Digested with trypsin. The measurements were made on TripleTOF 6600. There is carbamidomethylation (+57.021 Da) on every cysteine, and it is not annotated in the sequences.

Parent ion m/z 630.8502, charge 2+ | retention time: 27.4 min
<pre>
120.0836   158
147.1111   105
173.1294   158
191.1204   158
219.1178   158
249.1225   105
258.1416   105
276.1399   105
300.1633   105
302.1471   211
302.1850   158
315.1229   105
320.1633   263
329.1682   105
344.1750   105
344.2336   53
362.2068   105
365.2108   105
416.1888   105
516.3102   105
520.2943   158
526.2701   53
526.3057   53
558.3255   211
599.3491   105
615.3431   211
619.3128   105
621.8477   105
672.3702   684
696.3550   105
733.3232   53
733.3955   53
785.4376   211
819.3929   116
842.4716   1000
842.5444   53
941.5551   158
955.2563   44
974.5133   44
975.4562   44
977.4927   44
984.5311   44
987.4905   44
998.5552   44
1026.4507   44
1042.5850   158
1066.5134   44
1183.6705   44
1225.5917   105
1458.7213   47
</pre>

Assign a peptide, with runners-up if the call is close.
AFTVGIGGPVGTGK 99%

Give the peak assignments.
y1 147.11, y4 362.21, y6 558.33, y7 615.34, y8 672.37, y9 785.44, y10 842.47, y11 941.56, y12 1042.59, b3 320.16, b3-18 302.15, a2 191.12, parent-18^2 621.85, internal-FT 249.12, imm F 120.08

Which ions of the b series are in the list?
b3.

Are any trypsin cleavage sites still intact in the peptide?
None were missed.

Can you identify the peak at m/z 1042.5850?
The identity of the m/z 1042.5850 peak is y12: the last 12 residues (TVGIGGPVGTGK), charge 1+.